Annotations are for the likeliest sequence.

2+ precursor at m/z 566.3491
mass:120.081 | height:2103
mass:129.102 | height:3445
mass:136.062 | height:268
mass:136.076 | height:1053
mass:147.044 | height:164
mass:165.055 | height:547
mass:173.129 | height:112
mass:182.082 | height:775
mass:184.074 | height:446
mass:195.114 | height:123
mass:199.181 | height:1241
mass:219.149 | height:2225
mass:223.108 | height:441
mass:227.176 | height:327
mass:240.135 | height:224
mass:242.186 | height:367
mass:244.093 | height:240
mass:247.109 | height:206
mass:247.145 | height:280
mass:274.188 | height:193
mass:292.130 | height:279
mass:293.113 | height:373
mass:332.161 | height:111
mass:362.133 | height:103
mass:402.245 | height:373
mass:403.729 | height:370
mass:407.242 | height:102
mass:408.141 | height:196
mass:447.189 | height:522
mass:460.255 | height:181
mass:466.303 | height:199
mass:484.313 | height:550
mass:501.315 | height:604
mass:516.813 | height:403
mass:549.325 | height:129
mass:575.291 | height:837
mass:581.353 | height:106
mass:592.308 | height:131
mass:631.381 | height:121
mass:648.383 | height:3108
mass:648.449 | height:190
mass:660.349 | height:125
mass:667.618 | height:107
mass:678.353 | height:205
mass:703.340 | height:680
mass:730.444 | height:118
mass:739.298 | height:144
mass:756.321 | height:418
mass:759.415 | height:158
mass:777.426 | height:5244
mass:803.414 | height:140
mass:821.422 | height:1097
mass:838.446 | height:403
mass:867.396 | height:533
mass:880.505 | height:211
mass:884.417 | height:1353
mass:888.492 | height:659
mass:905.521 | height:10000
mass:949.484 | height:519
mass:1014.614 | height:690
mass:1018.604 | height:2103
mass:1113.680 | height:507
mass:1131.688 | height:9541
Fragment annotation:
* 274.188 = y2+ +RV
* 402.245 = y3+ +Q
* 501.315 = y4+ +V
* 648.383 = y5+ +F
* 777.426 = y6+ +E
* 905.521 = y7+ +K
* 1018.604 = y8+ +L
* 227.176 = b2+ +LL
* 484.313 = b4+ +KE
* 631.381 = b5+ +F
* 730.444 = b6+ +V
* 1014.614 = b8+ +QR
* 759.415 = y6-H2O+
* 888.492 = y7-NH3+
* 466.303 = b4-H2O+
* 199.181 = a2+
* 1131.688 = precursor+
* 242.186 = LK internal
* 120.081 = imm F
Putative peptide: LLKEFVQRV (prob. 0.99)
Calculated monoisotopic mass: 1130.6812 Da | Error: +2.2 ppm | Share of listed intensity explained: 64% | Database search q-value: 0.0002
Apparently also in the isolation window: FVKPSFDQY, 2+, precursor 565.78. Ions: y1+ 182.082, b2+ 247.145, y6+ 756.321, b7+ 821.422, y7+ 884.417, b8+ 949.484

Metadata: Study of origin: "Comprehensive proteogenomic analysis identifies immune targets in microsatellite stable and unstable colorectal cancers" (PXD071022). The biological source of the sample is Homo sapiens. The sample: material: primary tumor tissue (colon); clinical group: colorectal adenocarcinoma; extract: HLA class I peptides (W6/32 immunoprecipitation). There was no protease digestion in this experiment. Acquired on Orbitrap Ascend.